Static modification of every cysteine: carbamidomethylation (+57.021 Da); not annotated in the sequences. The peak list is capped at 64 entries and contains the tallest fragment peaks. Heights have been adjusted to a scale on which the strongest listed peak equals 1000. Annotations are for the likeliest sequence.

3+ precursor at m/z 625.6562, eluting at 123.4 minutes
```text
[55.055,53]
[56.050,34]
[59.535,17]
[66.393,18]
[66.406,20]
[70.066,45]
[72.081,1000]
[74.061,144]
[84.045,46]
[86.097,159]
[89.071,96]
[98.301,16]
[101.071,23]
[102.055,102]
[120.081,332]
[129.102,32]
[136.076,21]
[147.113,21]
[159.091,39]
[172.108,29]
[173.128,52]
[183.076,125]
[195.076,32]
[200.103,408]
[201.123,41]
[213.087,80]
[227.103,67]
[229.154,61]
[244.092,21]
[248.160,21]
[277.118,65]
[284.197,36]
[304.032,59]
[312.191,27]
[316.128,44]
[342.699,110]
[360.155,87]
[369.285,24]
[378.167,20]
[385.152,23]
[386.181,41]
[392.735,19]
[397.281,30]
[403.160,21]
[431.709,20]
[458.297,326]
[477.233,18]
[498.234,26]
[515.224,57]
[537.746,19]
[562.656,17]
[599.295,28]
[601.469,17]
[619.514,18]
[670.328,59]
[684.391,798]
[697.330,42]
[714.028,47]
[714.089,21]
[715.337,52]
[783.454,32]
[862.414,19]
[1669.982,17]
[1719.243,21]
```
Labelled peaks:
147.113  y1+ +K
74.061  y1++
248.160  y2+ +T
458.297  y4+ +PL
684.391  y6+ +PE
342.699  y6++
783.454  y7+ +V
200.103  b2+ +AQ
386.181  b3+ +W
515.224  b4+ +E
715.337  b6+ +SL
862.414  b7+ +F
129.102  y1-H2O+
183.076  b2-NH3+
697.330  b6-H2O+
172.108  a2+
173.128  int(SL-CO)
201.123  int(SL)
227.103  int(PE)
277.118  int(FE)
312.191  int(PLT)
316.128  int(WE)
360.155  int(FET-H2O)
378.167  int(FET)
385.152  int(WES-H2O)
403.160  int(WES)
477.233  int(ESLF)
70.066  P immonium
72.081  V immonium
84.045  E-H2O immonium
86.097  L/I immonium
101.071  Q immonium
102.055  E immonium
120.081  F immonium
159.091  W immonium
Putative IDs:
- AQWESLFETVPEPLTK, 99%
Formula: C87H131N19O27
Mass error: +0.3 ppm
Explained intensity: 83%
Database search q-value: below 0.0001
Observed mass: 1873.947 Da
Order taken from the database: A1-Q2, S5-L6, E8-T9, P11-E12, P13-L14

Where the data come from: Source organism: Cryptococcus neoformans VNI. Experimental condition: strain: clinical isolate 2807 (VNI); material: cytoplasmic protein extract of yeast cells; medium: minimal medium. Digestion: trypsin. Measurements were performed with Q Exactive HF as the instrument.